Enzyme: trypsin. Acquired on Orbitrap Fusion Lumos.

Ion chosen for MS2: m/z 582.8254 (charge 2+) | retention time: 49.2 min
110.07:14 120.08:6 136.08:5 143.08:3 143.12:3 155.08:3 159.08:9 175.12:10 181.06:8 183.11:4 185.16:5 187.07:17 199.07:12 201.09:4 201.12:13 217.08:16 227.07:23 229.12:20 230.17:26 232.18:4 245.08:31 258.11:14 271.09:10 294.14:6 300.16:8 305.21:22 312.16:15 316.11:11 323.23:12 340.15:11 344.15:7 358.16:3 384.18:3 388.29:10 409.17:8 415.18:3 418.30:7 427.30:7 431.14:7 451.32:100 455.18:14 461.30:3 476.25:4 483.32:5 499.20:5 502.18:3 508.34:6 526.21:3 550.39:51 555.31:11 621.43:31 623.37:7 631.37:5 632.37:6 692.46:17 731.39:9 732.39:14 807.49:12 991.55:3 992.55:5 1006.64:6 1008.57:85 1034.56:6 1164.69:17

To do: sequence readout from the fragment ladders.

With m/z 582.8254 and charge 2+, the precursor has a neutral mass of 1163.636 Da.

y ions read from the C-terminal end; the starting point is water plus a proton (19.018):
y1 451.32: +432.30 = K(+304.21)
y2 550.39: +99.07 = V
y3 621.43: +71.04 = A
y4 692.46: +71.03 = A
y5 807.49: +115.03 = D
Remainder from the last y ion to MH+: 357.15 = residues not identified by this step

b series from the N-terminal end, starting value H+ (1.007):
b2 245.08: +244.07 = a gap that could be D + E, or M(+15.99) + P
b3 358.16: +113.08 = L/I

From these steps alone: [244.07]LDAAVK(+304.21). Any L could be I.

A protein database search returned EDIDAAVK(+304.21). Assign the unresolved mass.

- ED: calculated 244.070, observed 244.07
Calculated mass 1163.636 Da; observed 1163.636 Da.

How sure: 99%
Ion assignments:
m/z 217.08: a(2)
m/z 227.07: b(2)-H2O
m/z 245.08: b(2)
m/z 258.11: int(DAA)
m/z 300.16: int(IDA)
m/z 305.21: whole tag
m/z 340.15: b(3)-H2O
m/z 344.15: int(DID)
m/z 358.16: b(3)
m/z 415.18: int(DIDA)
m/z 451.32: y(1)
m/z 455.18: b(4)-H2O
m/z 526.21: b(5)-H2O
m/z 550.39: y(2)
m/z 621.43: y(3)
m/z 692.46: y(4)
m/z 807.49: y(5)